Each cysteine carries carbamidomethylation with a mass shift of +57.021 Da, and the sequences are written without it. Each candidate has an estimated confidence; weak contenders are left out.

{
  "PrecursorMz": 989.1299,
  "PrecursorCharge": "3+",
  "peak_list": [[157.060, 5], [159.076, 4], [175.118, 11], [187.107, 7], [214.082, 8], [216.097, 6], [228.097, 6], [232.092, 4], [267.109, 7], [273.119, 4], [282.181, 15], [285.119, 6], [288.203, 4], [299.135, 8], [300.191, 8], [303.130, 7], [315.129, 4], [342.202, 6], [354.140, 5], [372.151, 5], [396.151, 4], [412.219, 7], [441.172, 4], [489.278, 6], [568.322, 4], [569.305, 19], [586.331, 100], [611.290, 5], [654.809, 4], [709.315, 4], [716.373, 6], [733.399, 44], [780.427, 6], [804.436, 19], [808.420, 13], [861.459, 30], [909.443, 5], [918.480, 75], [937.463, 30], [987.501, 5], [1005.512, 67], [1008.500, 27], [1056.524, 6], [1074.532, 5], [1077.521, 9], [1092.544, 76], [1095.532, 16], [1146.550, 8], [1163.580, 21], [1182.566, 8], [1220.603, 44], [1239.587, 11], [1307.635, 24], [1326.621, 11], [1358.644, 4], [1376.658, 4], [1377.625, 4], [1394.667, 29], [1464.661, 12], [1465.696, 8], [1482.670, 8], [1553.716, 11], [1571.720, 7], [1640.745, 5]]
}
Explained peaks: {"y5": 586.331, "y11": 1092.544, "y9": 918.480, "y10": 1005.512, "y6": 733.399, "y13": 1220.603, "y8": 861.459, "b8": 937.463, "y15": 1394.667, "b9": 1008.500, "y14": 1307.635, "y12": 1163.580, "y7": 804.436, "y5-NH3": 569.305, "b10": 1095.532, "b3-H2O": 282.181, "b7": 808.420, "b12": 1239.587, "b13": 1326.621, "b16-H2O": 1553.716, "y1": 175.118, "b10-H2O": 1077.521, "int. PSN": 299.135, "int. SSG-H2O": 214.082, "b15-H2O": 1482.670, "y16": 1465.696, "b11": 1182.566, "b3": 300.191, "y12-NH3": 1146.550, "int. EH": 267.109, "int. ASSG": 303.130, "int. PSNI": 412.219, "b2": 187.107, "b16": 1571.720, "y6-NH3": 716.373, "a7": 780.427, "y4": 489.278, "int. SGA": 216.097, "y11-H2O": 1074.532, "b17-H2O": 1640.745, "y10-H2O": 987.501, "b12-H2O^2+": 611.290, "int. SSG": 232.092, "int. EEH": 396.151, "y2": 288.203, "int. SGGA": 273.119, "b13-H2O^2+": 654.809, "y15-H2O": 1376.658, "int. AS": 159.076, "y5-H2O": 568.322}
Sequences that fit:
#1 VSILEEHEASSGSSSASSGASSGGAFPSNIR [very strong]
PTMs: none | Calculated monoisotopic mass: 2964.3697 Da | Error: -0.6 ppm | Matched intensity: 92% | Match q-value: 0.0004 | Protein match: SCP2 domain-containing protein (dhs-28, Q21481) | Neutral mass: 2964.368 Da | Peptide ends: one end was not made by the enzyme

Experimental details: This sample is of Caenorhabditis elegans origin. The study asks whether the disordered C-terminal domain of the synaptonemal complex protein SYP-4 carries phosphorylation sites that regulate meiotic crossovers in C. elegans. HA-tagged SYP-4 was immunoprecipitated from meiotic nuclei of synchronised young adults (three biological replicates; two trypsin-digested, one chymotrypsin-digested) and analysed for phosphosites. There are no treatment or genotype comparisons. Experimental condition: strain: syp-4::ha(ie29); gfp::cosa-1(meIs8); genotype: HA-tagged SYP-4, GFP-tagged COSA-1; material: meiotic nuclei from germline; time: young adult (48 hours after L1); medium: peptone-enriched nematode growth medium with E. coli OP50; treatment: bait: anti-HA antibody (SYP-4::HA); extract: anti-HA immunoprecipitation, in-gel digestion. The peptides come from proteins digested with chymotrypsin.